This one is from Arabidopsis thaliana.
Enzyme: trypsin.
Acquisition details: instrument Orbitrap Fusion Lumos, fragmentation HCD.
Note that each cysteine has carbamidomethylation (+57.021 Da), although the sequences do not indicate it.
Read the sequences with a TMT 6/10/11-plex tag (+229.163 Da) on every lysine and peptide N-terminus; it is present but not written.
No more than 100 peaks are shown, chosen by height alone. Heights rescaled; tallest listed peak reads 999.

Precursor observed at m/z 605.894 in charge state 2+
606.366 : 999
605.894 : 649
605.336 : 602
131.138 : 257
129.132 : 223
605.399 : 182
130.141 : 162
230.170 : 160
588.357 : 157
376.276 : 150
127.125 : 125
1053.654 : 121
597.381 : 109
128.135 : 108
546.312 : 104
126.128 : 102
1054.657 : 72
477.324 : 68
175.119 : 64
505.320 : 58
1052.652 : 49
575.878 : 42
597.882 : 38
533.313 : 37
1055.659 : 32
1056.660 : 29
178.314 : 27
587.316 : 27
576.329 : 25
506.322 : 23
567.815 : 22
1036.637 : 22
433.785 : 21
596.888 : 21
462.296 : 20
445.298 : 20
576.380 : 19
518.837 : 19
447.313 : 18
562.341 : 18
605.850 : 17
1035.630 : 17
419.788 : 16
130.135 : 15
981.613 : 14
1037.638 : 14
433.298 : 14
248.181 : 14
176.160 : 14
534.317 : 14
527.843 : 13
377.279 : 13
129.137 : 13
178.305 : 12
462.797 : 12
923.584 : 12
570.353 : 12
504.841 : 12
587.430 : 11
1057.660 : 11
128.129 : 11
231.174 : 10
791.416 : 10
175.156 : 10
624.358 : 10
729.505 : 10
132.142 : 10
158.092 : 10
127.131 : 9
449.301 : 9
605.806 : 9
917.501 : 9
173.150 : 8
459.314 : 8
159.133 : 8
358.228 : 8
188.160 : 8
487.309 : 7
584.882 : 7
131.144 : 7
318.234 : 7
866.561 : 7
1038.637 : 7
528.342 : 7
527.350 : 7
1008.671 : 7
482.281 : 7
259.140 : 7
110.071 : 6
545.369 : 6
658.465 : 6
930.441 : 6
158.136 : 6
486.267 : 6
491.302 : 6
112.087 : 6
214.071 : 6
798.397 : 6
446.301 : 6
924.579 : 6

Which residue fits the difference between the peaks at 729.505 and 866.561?
The distance between the peaks is 137.056, which fits the residue mass of histidine (H), 137.059.

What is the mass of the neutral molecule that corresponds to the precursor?
Neutral mass: 1209.773 Da; formula: (m/z − 1.00728) × 2.

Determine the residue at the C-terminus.
R = arginine.

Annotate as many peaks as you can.
| m/z | ion |
|---|---|
| 175.119 | y1 |
| 482.281 | y4 |
| 624.358 | y6 |
| 587.430 | b1 |
| 658.465 | b2 |
| 729.505 | b3 |
| 866.561 | b4 |
| 433.785 | b4^2 |
| 923.584 | b5 |
| 462.296 | b5^2 |
| 518.837 | b6^2 |
| 158.092 | y1-NH3 |
| 596.888 | precursor-H2O^2 |
| 597.381 | precursor-NH3^2 |
| 605.894 | precursor^2 |
| 110.071 | Imm-H |
| 112.087 | Imm-R-NH3 |
| 230.170 | whole tag |
| 126.128 | reporter ion |
| 127.125 | reporter ion |
| 127.131 | reporter ion |
| 128.129 | reporter ion |
| 128.135 | reporter ion |
| 129.132 | reporter ion |
| 129.137 | reporter ion |
| 130.135 | reporter ion |
| 130.141 | reporter ion |
| 131.138 | reporter ion |
| 131.144 | reporter ion |
| 132.142 | reporter ion isotope |
| 231.174 | whole tag isotope |
| 462.797 | b5^2 isotope |
| 597.882 | precursor-NH3^2 isotope |
| 924.579 | b5 isotope |

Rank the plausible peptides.
  KAAHGLR [99%]

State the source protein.
Protein TIC110, chloroplastic (TIC110, Q8LPR9), residues 591 to 597 (other genes whose proteins hold it: 3).

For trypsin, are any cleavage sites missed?
Yes, 1; the enzyme did not cut after K1.

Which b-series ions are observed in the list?
b1, b2, b3, b4, b5 and b6.

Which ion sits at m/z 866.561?
The ion b4 gives the peak at m/z 866.561; it corresponds to the first 4 residues (KAAH), charge 1+.